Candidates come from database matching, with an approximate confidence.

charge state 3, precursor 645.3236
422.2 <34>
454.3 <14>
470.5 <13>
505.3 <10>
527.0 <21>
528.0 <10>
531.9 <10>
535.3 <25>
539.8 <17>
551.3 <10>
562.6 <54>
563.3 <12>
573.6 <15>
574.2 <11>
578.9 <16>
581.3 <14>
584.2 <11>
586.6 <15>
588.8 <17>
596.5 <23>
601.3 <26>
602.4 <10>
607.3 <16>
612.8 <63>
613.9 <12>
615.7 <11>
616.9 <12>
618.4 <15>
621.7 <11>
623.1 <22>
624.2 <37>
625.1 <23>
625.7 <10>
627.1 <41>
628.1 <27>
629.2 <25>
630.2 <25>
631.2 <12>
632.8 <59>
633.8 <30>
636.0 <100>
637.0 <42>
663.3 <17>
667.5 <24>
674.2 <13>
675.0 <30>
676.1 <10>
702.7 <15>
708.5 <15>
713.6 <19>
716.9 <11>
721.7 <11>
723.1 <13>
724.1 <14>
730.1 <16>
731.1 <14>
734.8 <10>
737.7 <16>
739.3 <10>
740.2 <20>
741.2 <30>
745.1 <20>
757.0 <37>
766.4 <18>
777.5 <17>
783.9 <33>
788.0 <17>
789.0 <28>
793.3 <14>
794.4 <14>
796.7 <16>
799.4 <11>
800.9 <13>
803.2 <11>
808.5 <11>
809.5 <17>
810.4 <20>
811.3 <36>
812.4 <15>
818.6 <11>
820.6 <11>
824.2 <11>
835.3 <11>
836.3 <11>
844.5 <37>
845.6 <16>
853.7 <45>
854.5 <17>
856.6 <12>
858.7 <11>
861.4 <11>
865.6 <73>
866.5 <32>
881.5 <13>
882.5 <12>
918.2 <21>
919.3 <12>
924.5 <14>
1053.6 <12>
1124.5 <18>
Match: VEEDQPILEAFQLM[Oxidation]QK, probability 0.99
Mods: oxidation on M14
Calculated mass: 1932.9503 Da
Mass error: -0.7 ppm
From protein: CBS domain-containing protein (KP509_25G070800, A0A8T2RRG6)
Position in protein: 255-270
Species: Ceratopteris richardii
Observed mass: 1932.949 Da
Order not fixed by the main ion series: D4-Q5, P6-I7, M14-K16
Ion assignments: {"562.6": "y9 2+", "853.7": "y14 2+", "757.0": "b13 2+", "811.3": "b7", "422.2": "y3", "789.0": "y13 2+", "601.3": "b5", "535.3": "y4", "667.5": "y11 2+", "918.2": "y15 2+", "810.4": "y6", "1124.5": "b10", "663.3": "y5", "812.4": "b7 13C", "924.5": "b8", "881.5": "y7", "1053.6": "b9", "602.4": "b5 13C"}

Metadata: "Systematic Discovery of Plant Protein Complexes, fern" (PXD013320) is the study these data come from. Sample organism: Ceratopteris richardii. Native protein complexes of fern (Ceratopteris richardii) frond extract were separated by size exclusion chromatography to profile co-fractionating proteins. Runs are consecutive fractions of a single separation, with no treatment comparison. The sample: run type: fraction series; material: frond extract; extract: native extract, size exclusion chromatography. Cleaved with trypsin. For these measurements the instrument was Orbitrap Fusion. MS2 resolution: low (0.5 m/z tolerance).